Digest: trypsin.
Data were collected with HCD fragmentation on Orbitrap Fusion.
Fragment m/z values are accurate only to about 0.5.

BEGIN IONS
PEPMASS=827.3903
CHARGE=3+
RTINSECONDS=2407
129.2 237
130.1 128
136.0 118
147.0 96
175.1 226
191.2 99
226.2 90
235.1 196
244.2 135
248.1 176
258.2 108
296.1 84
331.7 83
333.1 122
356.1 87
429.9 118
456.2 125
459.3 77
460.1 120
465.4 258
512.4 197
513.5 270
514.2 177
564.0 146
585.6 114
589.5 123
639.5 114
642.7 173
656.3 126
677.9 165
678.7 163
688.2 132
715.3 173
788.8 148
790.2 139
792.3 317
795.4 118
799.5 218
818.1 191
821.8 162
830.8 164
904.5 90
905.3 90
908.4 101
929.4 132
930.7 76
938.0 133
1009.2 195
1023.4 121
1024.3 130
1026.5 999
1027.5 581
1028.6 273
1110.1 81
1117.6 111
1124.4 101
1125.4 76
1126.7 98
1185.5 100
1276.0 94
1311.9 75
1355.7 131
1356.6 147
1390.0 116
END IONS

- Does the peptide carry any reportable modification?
  None.

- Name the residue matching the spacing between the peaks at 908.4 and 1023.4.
  The gap equals 115.0 and corresponds to aspartate (D), which has a residue mass of 115.0.

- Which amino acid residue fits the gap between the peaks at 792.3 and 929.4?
  The gap comes to 137.1. The residue that fits is histidine (H), residue mass 137.1.

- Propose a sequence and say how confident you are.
  #1 AAANHNAEEDFNAVPHSFVFHR	firm, 99%

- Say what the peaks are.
  y1 175.1
y3 459.3
y6 792.3
y7 929.4
y8 1026.5
y11++ 656.3
b9 908.4
b10 1023.4
b10++ 512.4
b12++ 642.7
b13 1355.7
b5 or y7++ 465.4
y8 iso1 1027.5

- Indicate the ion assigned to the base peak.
  At m/z 1026.5: y8, corresponding to the last 8 residues (PHSFVFHR), charge 1+.